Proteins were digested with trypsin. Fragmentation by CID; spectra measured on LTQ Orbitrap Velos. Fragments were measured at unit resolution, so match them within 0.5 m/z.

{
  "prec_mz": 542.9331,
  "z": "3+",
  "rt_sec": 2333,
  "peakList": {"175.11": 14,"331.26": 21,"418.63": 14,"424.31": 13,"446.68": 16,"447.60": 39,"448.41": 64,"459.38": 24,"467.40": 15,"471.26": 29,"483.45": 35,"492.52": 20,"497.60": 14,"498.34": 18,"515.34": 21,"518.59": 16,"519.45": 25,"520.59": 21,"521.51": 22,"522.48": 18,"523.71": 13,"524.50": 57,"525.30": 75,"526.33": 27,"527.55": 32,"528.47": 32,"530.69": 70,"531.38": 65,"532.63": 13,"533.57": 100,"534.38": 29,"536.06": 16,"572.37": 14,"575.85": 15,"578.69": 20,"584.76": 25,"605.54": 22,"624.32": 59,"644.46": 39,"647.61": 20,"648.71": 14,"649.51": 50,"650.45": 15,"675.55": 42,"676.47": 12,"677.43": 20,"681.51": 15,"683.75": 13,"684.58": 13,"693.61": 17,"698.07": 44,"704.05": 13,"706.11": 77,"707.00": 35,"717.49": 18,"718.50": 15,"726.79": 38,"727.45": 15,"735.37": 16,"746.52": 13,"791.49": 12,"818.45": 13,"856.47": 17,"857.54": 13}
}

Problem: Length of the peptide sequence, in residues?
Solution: Length: 16 residues.

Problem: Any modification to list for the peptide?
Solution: No, none.

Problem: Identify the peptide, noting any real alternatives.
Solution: VDGGAATYTFNAQGVR
Confidence in the match: 99%

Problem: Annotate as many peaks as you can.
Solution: [(175.11, "y1"), (331.26, "y3"), (459.38, "y4"), (644.46, "y6"), (791.49, "y7"), (528.47, "y9 2+"), (471.26, "b6"), (572.37, "b7"), (735.37, "b8"), (492.52, "b10 2+"), (584.76, "b12 2+"), (677.43, "b14 2+"), (726.79, "b15 2+"), (483.45, "b10-H2O 2+")]

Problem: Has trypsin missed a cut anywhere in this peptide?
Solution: Missed cleavages: none.

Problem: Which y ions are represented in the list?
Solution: y1, y3, y4, y6, y7 and y9.

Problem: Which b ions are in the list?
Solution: b6, b7, b8, b10, b12, b14 and b15.